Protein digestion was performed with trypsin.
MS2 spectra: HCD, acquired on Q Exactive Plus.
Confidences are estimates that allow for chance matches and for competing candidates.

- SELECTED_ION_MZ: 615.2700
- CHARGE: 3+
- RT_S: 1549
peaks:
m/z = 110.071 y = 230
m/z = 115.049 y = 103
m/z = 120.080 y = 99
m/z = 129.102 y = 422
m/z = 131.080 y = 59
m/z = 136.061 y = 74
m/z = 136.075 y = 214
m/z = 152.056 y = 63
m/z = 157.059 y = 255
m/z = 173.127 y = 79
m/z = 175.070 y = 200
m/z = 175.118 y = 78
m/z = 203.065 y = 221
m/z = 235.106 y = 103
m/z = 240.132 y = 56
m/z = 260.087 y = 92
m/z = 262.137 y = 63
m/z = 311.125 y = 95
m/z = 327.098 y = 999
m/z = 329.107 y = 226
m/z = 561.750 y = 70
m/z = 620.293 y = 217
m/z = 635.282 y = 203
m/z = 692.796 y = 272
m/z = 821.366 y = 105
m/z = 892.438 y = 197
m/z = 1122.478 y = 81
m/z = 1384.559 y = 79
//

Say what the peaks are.
175.118 y1, 620.293 y5, 892.438 y8, 1122.478 y10, 561.750 y10^2, 635.282 y11^2, 692.796 y12^2, 821.366 y15^2, 203.065 b2, 260.087 b3, 329.107 b4-18, 175.070 a2, 120.080 imm(F)

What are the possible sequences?
SDGSIDFDDGSKTENTR
Conf.: 0.99